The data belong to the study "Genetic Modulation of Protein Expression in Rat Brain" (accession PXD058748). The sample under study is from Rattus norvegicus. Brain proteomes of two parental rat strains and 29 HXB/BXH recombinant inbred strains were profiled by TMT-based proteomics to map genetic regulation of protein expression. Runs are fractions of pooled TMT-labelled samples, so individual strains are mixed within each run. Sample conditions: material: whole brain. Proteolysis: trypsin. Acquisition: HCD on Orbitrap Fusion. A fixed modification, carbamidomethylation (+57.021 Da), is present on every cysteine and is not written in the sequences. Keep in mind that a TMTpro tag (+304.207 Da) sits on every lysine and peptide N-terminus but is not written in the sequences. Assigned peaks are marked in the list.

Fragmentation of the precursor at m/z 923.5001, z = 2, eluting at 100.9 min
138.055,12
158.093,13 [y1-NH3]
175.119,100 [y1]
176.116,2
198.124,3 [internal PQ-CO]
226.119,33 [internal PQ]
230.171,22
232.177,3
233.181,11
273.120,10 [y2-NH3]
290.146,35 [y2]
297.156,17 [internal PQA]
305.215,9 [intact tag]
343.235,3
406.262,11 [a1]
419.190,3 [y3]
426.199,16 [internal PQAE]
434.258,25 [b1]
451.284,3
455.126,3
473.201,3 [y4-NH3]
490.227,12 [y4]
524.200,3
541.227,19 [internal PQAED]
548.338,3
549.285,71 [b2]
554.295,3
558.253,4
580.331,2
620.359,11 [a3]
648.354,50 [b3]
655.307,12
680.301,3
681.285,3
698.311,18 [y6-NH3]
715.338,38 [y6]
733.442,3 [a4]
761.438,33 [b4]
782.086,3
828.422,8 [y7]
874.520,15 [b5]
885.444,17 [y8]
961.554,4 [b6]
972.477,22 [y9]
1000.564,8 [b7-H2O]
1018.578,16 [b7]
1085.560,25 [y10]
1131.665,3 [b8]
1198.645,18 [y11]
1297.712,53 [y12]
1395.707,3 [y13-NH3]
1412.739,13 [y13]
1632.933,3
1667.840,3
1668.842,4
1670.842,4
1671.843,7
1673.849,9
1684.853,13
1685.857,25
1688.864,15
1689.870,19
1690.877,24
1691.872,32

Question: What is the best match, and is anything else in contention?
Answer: {"EDVILSGLPQAEDR": "almost certain"}

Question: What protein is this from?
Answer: Spectrin repeat containing nuclear envelope protein 1 (Syne1, A0ABK0LEP2), residues 3545 to 3558.